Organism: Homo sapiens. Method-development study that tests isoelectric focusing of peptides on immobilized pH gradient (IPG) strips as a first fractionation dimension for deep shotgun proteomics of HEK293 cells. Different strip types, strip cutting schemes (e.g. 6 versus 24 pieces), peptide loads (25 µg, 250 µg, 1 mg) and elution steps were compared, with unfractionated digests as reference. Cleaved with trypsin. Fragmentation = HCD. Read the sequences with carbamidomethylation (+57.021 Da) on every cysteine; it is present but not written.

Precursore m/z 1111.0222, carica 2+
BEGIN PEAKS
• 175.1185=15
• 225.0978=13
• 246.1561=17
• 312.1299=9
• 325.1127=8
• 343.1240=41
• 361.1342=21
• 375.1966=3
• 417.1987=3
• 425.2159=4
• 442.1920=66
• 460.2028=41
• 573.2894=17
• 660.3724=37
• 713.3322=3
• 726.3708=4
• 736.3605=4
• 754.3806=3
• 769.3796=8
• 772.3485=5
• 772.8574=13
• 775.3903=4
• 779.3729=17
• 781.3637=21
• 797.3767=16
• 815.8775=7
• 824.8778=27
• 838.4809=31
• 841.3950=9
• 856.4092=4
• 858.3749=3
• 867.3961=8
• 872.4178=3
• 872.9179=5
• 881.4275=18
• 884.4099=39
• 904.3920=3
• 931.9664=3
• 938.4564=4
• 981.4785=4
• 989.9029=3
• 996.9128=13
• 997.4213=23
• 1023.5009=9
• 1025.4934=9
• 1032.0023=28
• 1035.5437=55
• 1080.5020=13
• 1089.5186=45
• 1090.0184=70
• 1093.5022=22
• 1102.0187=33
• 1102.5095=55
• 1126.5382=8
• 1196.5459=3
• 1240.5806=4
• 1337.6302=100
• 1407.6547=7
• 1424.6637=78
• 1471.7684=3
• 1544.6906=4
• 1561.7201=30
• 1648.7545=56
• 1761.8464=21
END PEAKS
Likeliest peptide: [Carbamyl]-DTTVISHSPNTSYDTALEAR (prob. 99%)
Molecular formula: C92H145N27O37; Calculated monoisotopic mass: 2220.0295 Da; Precursor error: +0.2 ppm; Matched intensity: 73%; Observed mass: 2220.030 Da
Annotated peaks:
BEGIN PEAKS
• 175.1185=15 [y1]
• 225.0978=13 [int. SH]
• 246.1561=17 [y2]
• 312.1299=9 [int. SHS]
• 325.1127=8 [n/a]
• 343.1240=41 [b3-H2O]
• 361.1342=21 [b3]
• 375.1966=3 [y3]
• 417.1987=3 [n/a]
• 425.2159=4 [int. ISHS]
• 442.1920=66 [b4-H2O]
• 460.2028=41 [b4]
• 573.2894=17 [b5]
• 660.3724=37 [y6]
• 713.3322=3 [n/a]
• 726.3708=4 [n/a]
• 736.3605=4 [n/a]
• 754.3806=3 [n/a]
• 769.3796=8 [a7]
• 772.3485=5 [n/a]
• 772.8574=13 [y14-NH3 2+]
• 775.3903=4 [y7]
• 779.3729=17 [b7-H2O]
• 781.3637=21 [y14 2+]
• 797.3767=16 [b7]
• 815.8775=7 [y15-H2O 2+]
• 824.8778=27 [y15 2+]
• 838.4809=31 [n/a]
• 841.3950=9 [n/a]
• 856.4092=4 [a8]
• 858.3749=3 [b16-H2O 2+]
• 867.3961=8 [n/a]
• 872.4178=3 [y16-H2O 2+]
• 872.9179=5 [y16-NH3 2+]
• 881.4275=18 [y16 2+]
• 884.4099=39 [b8]
• 904.3920=3 [n/a]
• 931.9664=3 [n/a]
• 938.4564=4 [y8]
• 981.4785=4 [n/a]
• 989.9029=3 [n/a]
• 996.9128=13 [n/a]
• 997.4213=23 [n/a]
• 1023.5009=9 [y19-NH3 2+]
• 1025.4934=9 [y9]
• 1032.0023=28 [y19 2+]
• 1035.5437=55 [n/a]
• 1080.5020=13 [n/a]
• 1089.5186=45 [n/a]
• 1090.0184=70 [n/a]
• 1093.5022=22 [n/a]
• 1102.0187=33 [prec-H2O 2+]
• 1102.5095=55 [prec-NH3 2+]
• 1126.5382=8 [y10]
• 1196.5459=3 [b11]
• 1240.5806=4 [y11]
• 1337.6302=100 [y12]
• 1407.6547=7 [n/a]
• 1424.6637=78 [y13]
• 1471.7684=3 [n/a]
• 1544.6906=4 [y14-NH3]
• 1561.7201=30 [y14]
• 1648.7545=56 [y15]
• 1761.8464=21 [y16]
END PEAKS